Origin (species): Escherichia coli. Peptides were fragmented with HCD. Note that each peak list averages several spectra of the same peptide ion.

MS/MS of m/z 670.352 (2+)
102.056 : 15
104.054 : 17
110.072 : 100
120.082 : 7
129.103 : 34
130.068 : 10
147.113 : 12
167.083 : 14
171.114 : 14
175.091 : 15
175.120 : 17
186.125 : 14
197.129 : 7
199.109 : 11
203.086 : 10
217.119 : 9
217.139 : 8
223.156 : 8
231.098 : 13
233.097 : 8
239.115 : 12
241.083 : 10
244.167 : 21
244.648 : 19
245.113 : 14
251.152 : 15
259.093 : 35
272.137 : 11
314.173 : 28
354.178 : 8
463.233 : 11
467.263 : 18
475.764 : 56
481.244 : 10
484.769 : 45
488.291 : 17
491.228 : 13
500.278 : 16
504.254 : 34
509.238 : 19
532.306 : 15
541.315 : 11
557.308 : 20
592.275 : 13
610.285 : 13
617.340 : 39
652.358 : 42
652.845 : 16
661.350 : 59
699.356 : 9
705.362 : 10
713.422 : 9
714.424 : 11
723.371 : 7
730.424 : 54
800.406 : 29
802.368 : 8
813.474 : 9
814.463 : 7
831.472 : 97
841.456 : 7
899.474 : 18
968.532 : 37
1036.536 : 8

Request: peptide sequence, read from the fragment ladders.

Precursor m/z 670.352, charge 2+, neutral mass 1338.689 Da.

y-ion series, C-terminus onward, starting at 19.018 (water plus a proton):
y1 175.120: +156.102 = R
y ion 504.254: +329.134 = a gap that this step does not resolve
y ion 617.340: +113.086 = L/I
y ion 730.424: +113.084 = L/I
y ion 831.472: +101.048 = T
y ion 968.532: +137.060 = H
MH+ exceeds the last y ion by 371.16, corresponding to a gap that this step does not resolve

The b series is read from the N-terminus and starts from a proton (1.007):
b2 259.093: +258.086 = a mass that would fit E + E
b4 509.238: +250.145 = a gap consistent with H + L/I
b5 610.285: +101.047 = T
b6 723.371: +113.086 = L/I

Across the two ladders, b 259.093 to the complement of y 968.532: 113.08 = L/I

These steps get as far as [gap 258.086]LHTLL[gap 329.134]R, leaving the gaps open. Any L could be I.

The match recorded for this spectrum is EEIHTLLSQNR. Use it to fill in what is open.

258.086 Da is EE, whose residues add up to 258.085.
329.134 Da is SQN, whose residues add up to 329.134.
Peptide mass: 1338.689 Da (calculated).

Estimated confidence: 0.99
Assignments: a1 at 102.056, immonium H at 110.072, y1 at 175.120, IH-CO internal at 223.156, a2 at 231.098, HT internal at 239.115, b2-H2O at 241.083, IH internal at 251.152, b2 at 259.093, y2-NH3 at 272.137, y8-H2O 2+ at 475.764, a4 at 481.244, y8 2+ at 484.769, b4-H2O at 491.228, y4 at 504.254, b4 at 509.238, y9-H2O 2+ at 532.306, y9 2+ at 541.315, b5-H2O at 592.275, b5 at 610.285, y5 at 617.340, precursor-H2O 2+ at 661.350, b6-H2O at 705.362, b6 at 723.371, y6 at 730.424, y7 at 831.472, y8 at 968.532